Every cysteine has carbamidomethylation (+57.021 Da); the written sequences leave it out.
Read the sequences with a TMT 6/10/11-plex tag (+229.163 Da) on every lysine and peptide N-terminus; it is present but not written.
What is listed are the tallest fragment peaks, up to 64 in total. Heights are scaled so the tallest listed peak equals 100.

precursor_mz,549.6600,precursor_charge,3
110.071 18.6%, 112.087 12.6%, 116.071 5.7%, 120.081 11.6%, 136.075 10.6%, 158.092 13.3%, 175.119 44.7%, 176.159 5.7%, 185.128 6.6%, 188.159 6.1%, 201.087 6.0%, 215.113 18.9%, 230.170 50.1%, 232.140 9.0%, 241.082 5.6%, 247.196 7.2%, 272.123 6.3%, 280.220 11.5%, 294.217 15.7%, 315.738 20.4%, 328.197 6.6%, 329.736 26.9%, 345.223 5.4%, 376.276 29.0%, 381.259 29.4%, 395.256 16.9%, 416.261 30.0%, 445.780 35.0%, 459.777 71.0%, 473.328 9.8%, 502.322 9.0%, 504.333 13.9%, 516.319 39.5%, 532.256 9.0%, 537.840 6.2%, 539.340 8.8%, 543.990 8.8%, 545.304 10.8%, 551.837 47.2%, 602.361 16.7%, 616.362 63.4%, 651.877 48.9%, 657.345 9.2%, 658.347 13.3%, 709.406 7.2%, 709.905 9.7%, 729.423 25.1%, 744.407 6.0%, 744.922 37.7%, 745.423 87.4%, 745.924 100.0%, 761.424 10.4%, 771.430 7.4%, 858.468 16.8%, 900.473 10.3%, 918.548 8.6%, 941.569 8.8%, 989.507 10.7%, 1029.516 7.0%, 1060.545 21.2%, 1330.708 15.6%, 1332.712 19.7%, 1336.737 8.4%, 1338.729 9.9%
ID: KAMEIAEALGR
Est. probability: 0.99
Modifications: only the fixed ones
Calculated mass: 1645.9591 Da
Error: -0.6 ppm
Matched intensity: 49%
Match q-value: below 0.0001
Stretches of unproven order: none
Peak assignments: [(112.087, "immonium R-NH3"), (158.092, "y1-NH3"), (175.119, "y1"), (185.128, "internal IA"), (201.087, "internal AE"), (215.113, "y2-NH3"), (230.170, "whole tag"), (232.140, "y2"), (272.123, "internal AEA"), (294.217, "b1++"), (328.197, "y3-NH3"), (329.736, "b2++"), (345.223, "y3"), (395.256, "b3++"), (416.261, "y4"), (459.777, "b4++"), (516.319, "b5++"), (545.304, "y5"), (551.837, "b6++"), (616.362, "b7++"), (651.877, "b8++"), (729.423, "y7"), (858.468, "y8"), (918.548, "b4"), (989.507, "y9"), (1060.545, "y10")]

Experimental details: Species: Mus musculus. The sample: strain: C57BL/6N; sex: male and female mixed in TMT set. For digestion, trypsin was used. Instrument: Orbitrap Exploris 240, HCD.